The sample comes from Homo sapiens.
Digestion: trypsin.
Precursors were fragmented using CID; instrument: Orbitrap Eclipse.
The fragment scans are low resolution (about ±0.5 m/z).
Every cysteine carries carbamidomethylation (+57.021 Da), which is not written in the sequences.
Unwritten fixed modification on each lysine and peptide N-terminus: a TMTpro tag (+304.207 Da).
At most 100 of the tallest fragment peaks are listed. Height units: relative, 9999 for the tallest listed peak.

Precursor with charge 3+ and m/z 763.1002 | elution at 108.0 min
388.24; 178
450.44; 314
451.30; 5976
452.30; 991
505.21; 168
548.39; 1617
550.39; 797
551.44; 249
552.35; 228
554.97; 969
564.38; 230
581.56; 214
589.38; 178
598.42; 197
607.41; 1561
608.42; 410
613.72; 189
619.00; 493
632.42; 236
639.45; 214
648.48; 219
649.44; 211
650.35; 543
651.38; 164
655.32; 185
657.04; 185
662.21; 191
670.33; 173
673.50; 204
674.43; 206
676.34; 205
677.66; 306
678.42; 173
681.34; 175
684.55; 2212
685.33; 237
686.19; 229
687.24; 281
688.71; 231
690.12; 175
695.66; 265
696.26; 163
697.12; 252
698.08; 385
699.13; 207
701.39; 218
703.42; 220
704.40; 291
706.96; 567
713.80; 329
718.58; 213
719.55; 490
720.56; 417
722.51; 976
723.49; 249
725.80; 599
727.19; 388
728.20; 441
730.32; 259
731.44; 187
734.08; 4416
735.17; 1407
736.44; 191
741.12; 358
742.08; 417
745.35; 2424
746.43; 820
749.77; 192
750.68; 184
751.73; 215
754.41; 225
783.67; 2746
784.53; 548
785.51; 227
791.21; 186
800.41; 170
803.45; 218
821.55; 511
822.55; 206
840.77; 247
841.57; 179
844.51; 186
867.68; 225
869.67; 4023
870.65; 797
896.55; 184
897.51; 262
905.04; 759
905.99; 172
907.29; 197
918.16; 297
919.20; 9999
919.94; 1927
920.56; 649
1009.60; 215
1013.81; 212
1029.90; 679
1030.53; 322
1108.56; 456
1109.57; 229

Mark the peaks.
- b14 2+, 919.20
- y1, 451.30
- b10 2+, 734.08
- b13 2+, 869.67
- b11 2+, 783.67
- b9 2+, 684.55
- y3, 607.41
- y4, 722.51
- b7 2+, 554.97
- y2, 550.39
- y6, 920.56
- b3-H2O, 650.35
- y5, 821.55
- b7, 1108.56
- y3 iso1, 608.42
- y4-H2O, 704.40
- y4 iso1, 723.49
- y2 iso1, 551.44
- b7 iso1, 1109.57
- b6, 1009.60
- y5 iso1, 822.55
- b3-H2O iso1, 651.38

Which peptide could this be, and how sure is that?
1) FSEVELVQMVVDGVK: 0.99

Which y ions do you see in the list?
y1, y2, y3, y4, y5 and y6.

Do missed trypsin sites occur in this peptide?
Zero missed sites.